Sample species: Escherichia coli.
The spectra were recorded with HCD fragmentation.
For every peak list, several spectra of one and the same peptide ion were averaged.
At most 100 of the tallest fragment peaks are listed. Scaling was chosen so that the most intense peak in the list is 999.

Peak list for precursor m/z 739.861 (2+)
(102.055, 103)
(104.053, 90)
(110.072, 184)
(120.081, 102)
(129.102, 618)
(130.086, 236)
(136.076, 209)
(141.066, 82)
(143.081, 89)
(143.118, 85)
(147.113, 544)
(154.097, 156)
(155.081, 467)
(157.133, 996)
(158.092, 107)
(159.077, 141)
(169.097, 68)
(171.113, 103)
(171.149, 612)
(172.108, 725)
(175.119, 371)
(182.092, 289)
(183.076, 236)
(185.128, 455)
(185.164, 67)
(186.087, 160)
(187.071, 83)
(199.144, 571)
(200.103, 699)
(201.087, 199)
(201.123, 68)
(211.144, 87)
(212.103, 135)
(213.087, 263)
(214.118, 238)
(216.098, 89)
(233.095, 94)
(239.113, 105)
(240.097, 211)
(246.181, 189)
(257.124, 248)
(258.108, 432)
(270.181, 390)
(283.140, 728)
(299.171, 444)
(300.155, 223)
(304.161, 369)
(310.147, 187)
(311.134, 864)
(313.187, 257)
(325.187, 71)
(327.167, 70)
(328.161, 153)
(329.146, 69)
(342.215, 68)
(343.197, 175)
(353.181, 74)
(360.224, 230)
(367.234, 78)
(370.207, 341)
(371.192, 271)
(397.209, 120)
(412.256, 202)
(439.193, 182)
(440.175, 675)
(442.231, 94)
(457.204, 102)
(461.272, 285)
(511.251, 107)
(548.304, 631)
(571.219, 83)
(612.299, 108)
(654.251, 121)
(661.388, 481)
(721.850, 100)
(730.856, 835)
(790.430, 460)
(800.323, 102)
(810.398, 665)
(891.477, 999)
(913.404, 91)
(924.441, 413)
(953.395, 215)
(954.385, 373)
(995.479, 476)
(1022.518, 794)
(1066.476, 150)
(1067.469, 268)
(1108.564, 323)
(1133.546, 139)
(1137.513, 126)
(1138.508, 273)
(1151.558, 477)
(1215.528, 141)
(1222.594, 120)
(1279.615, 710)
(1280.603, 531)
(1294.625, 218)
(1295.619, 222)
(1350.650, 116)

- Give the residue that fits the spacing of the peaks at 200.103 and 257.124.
  Gap of 57.021 observed, consistent with residue mass 57.021 for glycine (G).

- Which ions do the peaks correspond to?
  E immonium at 102.055, M immonium at 104.053, y1-18 at 129.102, y1-17 at 130.086, y1 at 147.113, a2 at 172.108, b2-18 at 182.092, b2-17 at 183.076, b2 at 200.103, int. AE at 201.087, int. LS at 201.123, int. NV at 214.118, int. TN at 216.098, int. MT at 233.095, b3-18 at 239.113, b3-17 at 240.097, y2 at 246.181, b3 at 257.124, int. GAE at 258.108, b4-18 at 310.147, b4-17 at 311.134, b4 at 328.161, int. AGAE at 329.146, y3-18 at 342.215, y3-17 at 343.197, y3 at 360.224, b5-18 at 439.193, b5-17 at 440.175, b5 at 457.204, y4 at 461.272, y5 at 548.304, b6-17 at 571.219, y6 at 661.388, parent-18^2+ at 730.856, y7 at 790.430, b8-18 at 800.323, y8 at 891.477, b9-18 at 913.404, y9 at 1022.518, y10-18 at 1133.546, y10 at 1151.558, b12-18 at 1215.528, y11 at 1222.594, y12 at 1279.615, y12 iso1 at 1280.603, y13 at 1350.650

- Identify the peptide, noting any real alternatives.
  1. QAGAEMTELSTNVK - 0.99

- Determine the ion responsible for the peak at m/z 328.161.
  Ion b4 is the peak at m/z 328.161: the first 4 residues (QAGA), charge 1+.

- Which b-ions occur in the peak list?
  b2, b3, b4 and b5.